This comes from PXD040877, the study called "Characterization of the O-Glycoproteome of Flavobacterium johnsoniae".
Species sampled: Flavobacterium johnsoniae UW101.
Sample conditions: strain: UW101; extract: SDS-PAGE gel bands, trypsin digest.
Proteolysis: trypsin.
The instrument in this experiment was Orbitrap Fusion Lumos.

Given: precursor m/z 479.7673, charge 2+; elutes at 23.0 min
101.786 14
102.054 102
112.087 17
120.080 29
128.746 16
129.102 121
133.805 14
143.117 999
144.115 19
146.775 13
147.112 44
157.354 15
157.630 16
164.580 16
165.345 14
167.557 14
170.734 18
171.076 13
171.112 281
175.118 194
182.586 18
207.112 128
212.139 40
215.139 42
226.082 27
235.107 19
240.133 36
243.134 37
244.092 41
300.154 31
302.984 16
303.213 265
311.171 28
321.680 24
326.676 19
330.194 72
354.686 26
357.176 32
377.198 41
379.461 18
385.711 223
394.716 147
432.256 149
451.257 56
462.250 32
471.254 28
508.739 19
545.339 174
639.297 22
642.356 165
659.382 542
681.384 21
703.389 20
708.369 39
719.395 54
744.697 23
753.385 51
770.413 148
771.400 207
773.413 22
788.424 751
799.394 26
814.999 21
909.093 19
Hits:
* GLENLEKR [confident, 99%]
Chemical formula: C40H71N13O14 | Intensity explained: 81% | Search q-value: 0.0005 | Species: Flavobacterium johnsoniae | Neutral mass: 957.520 Da | Order not fixed by the main ion series: none
Matched peaks: 175.118 y1; 303.213 y2; 432.256 y3; 545.339 y4; 659.382 y5; 330.194 y5^2; 788.424 y6; 394.716 y6^2; 451.257 y7^2; 171.112 b2; 300.154 b3; 642.356 y5-NH3; 321.680 y5-NH3^2; 770.413 y6-H2O; 771.400 y6-NH3; 385.711 y6-H2O^2; 639.297 b6-NH3; 143.117 a2; 471.254 precursor-NH3^2; 215.139 int LE-CO; 226.082 int EN-H2O; 243.134 int LE; 244.092 int EN; 357.176 int LEN; 102.054 immonium E; 112.087 immonium R-NH3